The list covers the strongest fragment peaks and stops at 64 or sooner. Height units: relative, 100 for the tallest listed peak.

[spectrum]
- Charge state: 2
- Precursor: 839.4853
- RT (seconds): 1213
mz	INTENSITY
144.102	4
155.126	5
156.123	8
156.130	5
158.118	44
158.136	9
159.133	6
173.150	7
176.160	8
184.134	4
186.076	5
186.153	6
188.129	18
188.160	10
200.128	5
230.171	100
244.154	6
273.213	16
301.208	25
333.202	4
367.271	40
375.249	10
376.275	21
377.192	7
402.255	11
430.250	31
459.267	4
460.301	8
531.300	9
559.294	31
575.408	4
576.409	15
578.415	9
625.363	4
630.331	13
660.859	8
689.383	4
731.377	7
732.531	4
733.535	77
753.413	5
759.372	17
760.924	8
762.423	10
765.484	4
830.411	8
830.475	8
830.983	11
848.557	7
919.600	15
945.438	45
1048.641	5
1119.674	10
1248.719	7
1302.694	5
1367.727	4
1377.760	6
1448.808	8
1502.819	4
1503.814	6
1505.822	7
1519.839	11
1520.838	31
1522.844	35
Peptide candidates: no reliable match

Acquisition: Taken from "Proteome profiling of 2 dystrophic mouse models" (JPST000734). Sampled organism(s): Mus musculus. Recorded for this sample: strain: C57BL/6 background; material: tibialis anterior muscle; health: mixed: healthy and Duchenne muscular dystrophy models; multiplexed genotypes: wild type, mdx, mdx52 (3 mice each); fraction: IEF fraction 45. Protease for the digest: trypsin. MS2 spectra: HCD, acquired on Q Exactive.